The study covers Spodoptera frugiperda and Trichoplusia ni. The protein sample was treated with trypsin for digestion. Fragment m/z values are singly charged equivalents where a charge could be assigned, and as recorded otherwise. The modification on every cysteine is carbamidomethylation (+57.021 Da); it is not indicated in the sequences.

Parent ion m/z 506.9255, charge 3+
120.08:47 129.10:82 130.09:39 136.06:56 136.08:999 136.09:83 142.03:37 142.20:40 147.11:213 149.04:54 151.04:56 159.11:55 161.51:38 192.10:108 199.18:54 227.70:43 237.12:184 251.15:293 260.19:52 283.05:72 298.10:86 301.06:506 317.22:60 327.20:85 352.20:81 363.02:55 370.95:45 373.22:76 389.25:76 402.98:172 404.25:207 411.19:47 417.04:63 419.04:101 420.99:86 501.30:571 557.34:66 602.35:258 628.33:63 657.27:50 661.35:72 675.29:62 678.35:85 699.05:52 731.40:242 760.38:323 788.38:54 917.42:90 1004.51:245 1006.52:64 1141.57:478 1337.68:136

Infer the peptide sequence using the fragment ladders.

The precursor, m/z 506.9255 with charge state 3+, has neutral mass 1517.755 Da.

With water plus a proton (19.018) as the starting point, the y ladder from the C-terminus reads:
y1 147.11: +128.09 = K
y2 260.19: +113.08 = L/I
y3 317.22: +57.03 = G
y4 404.25: +87.03 = S
y5 501.30: +97.05 = P
y6 602.35: +101.05 = T
y7 731.40: +129.05 = E
y9 1004.51: +273.11 = a gap that could be C(+57.02) + L/I, or S + W
y10 1141.57: +137.06 = H
From: last y ion; to: whole peptide (MH+); difference: 377.19 = an unassigned stretch

Take a proton (1.007) as the start and read the b series from the N-terminus:
b ion 675.29: +674.28 = an unassigned stretch
b ion 788.38: +113.09 = L/I
b ion 917.42: +129.04 = E

Given the precursor mass, the b ion at 675.29 and the y ion at 1004.51 break bonds that are 160.03 apart: C(+57.02)

These steps get as far as [377.19]HCLETPSGLK, leaving the gaps open. Each L may be isoleucine.

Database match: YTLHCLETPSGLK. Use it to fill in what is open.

YTL accounts for the 377.19 gap (calc. 377.195).
The peptide's calculated mass is 1517.755 Da.

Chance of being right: 0.99
Peak identities:
- y1-H2O, 129.10
- y1-NH3, 130.09
- imm Y, 136.08
- y1, 147.11
- y3++, 159.11
- a2, 237.12
- y5++, 251.15
- y2, 260.19
- internal-HC, 298.10
- y3, 317.22
- internal-TLH, 352.20
- y4, 404.25
- y5, 501.30
- y6, 602.35
- b5, 675.29
- y12++, 678.35
- y7, 731.40
- a6, 760.38
- b6, 788.38
- b7, 917.42
- y9, 1004.51
- y10, 1141.57
- y12-H2O, 1337.68